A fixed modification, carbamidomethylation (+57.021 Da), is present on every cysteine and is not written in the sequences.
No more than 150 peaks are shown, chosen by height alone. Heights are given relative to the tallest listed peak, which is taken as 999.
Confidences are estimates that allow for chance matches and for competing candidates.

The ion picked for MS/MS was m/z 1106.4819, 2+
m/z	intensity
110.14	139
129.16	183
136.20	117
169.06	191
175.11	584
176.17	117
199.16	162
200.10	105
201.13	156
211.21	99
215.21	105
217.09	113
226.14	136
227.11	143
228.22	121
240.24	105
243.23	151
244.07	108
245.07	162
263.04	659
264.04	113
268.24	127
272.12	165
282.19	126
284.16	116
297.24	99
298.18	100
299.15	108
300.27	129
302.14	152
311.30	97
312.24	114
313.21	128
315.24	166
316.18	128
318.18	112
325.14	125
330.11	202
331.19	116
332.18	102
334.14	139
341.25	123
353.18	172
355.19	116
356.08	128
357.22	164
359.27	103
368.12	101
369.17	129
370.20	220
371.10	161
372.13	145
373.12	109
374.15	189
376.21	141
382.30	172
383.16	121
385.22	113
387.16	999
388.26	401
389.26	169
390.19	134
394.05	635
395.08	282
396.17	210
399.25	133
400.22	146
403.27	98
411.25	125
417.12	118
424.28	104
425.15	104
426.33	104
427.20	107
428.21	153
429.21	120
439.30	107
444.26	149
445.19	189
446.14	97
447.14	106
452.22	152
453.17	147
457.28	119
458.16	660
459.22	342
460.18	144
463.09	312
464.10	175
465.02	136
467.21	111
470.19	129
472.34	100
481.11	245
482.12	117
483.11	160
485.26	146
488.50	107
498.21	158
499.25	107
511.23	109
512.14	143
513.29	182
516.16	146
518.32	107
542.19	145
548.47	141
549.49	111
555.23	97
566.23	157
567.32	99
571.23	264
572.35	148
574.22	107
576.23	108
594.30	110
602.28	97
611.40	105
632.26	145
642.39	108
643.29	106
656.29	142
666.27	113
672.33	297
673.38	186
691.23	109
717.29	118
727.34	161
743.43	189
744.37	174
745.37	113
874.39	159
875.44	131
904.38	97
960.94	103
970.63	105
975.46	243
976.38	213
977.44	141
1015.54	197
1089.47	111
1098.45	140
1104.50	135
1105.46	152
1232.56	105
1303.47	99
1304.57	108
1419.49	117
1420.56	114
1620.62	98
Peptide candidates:
1. M(+15.99)DMSLAEDAQETMATLAPDR | secure
Formula: C88H146N24O36S3 | Error: -0.1 ppm | Explained intensity: 26% | Bonds covered: 13 of 19 | Neutral mass: 2210.949 Da
Annotated peaks: 175.11: y1, 245.07: b2-18, 263.04: b2, 272.12: y2-18, 369.17: y3-18, 387.16: y3, 394.05: b3, 458.16: y4, 463.09: b4-18, 481.11: b4, 566.23: a5, 571.23: y5, 576.23: b5-18, 594.30: b5, 672.33: y6, 743.43: y7, 874.39: y8, 975.46: y9, 1232.56: y11

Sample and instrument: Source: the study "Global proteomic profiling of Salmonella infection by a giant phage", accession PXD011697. Sample from Salmonella phage SPN3US. The sample: material: cells; medium: M9CA medium with glucose. Proteolysis: trypsin. Note that the instrument was Orbitrap Fusion Lumos. MS2 resolution: low (0.5 m/z tolerance).